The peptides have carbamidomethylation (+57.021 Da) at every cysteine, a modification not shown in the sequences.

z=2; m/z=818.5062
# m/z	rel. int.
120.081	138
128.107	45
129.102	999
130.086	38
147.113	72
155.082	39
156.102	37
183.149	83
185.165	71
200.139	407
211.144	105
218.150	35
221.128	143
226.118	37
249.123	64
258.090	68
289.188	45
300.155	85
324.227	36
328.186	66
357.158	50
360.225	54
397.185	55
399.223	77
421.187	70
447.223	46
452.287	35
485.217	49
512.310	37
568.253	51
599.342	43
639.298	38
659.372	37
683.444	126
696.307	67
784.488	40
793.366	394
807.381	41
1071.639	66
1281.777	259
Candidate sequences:
* (ac)-IAKPLSSLTPLIAAAK, secure, 99%
Calculated monoisotopic mass: 1634.9971 Da; Precursor mass error: +0.5 ppm; Cleavages seen: 10 of 15; From protein: Serine/threonine-protein kinase PAK 1 (PAK1, Q13153); Protein positions: 523-538
Fragment matches:
| m/z | ion |
|---|---|
| 128.107 | a_1 |
| 129.102 | y_1-H2O |
| 130.086 | y_1-NH3 |
| 147.113 | y_1 |
| 156.102 | b_1 |
| 200.139 | y_2-H2O |
| 218.150 | y_2 |
| 289.188 | y_3 |
| 324.227 | internal-PLI |
| 360.225 | y_4 |
| 399.223 | internal-SLTP |
| 452.287 | b_4 |
| 599.342 | internal-PLSSLT |
| 683.444 | y_7 |
| 784.488 | y_8 |
| 1071.639 | y_11 |
| 1281.777 | y_13 |

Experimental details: Sample: Homo sapiens. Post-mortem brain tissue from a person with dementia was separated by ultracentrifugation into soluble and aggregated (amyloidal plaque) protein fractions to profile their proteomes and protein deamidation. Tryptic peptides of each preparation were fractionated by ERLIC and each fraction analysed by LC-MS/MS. The protein sample was treated with trypsin for digestion. Fragmentation method: HCD.